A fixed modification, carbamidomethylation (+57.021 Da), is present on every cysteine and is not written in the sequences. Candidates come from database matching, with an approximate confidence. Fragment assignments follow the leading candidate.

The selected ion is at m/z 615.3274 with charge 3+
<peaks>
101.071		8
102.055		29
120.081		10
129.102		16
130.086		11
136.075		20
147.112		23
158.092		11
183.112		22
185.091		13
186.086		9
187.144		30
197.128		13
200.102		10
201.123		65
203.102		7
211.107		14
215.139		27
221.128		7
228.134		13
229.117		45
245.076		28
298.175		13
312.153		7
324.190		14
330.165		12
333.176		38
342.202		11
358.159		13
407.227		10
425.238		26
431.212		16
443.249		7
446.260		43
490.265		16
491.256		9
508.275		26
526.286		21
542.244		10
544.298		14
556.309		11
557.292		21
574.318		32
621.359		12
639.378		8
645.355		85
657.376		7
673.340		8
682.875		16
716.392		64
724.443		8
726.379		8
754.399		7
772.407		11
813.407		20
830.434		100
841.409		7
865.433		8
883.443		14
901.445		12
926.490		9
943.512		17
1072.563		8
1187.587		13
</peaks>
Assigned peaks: 101.071: Imm-Q, 102.055: a1, 129.102: y1-18, 130.086: y1-17, 147.112: y1, 158.092: int NA-28, 185.091: int TT-18, 186.086: int NA, 187.144: int LT-28, 197.128: int LT-18, 200.102: int AQ, 201.123: a2, 203.102: int TT, 211.107: b2-18, 215.139: int LT, 228.134: int LN, 229.117: b2, 245.076: int DE, 312.153: int TLD-18, 324.190: b3-18, 330.165: int TLD, 333.176: y3, 342.202: b3, 358.159: int LDE, 425.238: b4-18, 431.212: int TTLD, 443.249: b4, 446.260: y4, 526.286: b5-18, 544.298: b5, 556.309: y5-18, 557.292: y5-17, 574.318: y5, 645.355: y6, 657.376: b6, 716.392: y7, 754.399: b7-18, 772.407: b7, 813.407: y8-17, 830.434: y8, 883.443: b8-18, 901.445: b8, 926.490: y9-17, 943.512: y9, 1072.563: y10, 1187.587: y11
Possible identities:
1. EVLTTLDELNAAQLGEK - 99%
Mods: none
Molecular formula: C79H134N20O30
Calculated monoisotopic mass: 1842.9575 Da
Mass error: +1.6 ppm
Intensity explained: 82%
Bond coverage: 14 of 16
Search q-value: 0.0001
Protein match: glycine--tRNA ligase (AXG93_2852s1130, A0A176WKK4)
Location: 202-218
Organism: Marchantia polymorpha
Order taken from the database: E1-V2, G15-E16

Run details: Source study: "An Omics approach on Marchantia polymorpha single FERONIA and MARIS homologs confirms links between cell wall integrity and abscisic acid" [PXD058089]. The sample material stems from Marchantia polymorpha. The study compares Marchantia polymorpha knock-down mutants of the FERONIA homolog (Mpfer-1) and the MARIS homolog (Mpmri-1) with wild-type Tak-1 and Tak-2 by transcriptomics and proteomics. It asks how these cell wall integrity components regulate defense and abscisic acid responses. Experimental condition: run type: fraction series; material: thallus with rhizoids; pooled conditions: Tak-1, Tak-2, Mpfer-1, Mpmri-1; extract: strong cation exchange fractionation; fraction: SCX fraction 5. The proteins were cleaved with trypsin. Instrument used: Q Exactive Plus. Fragmentation used: HCD.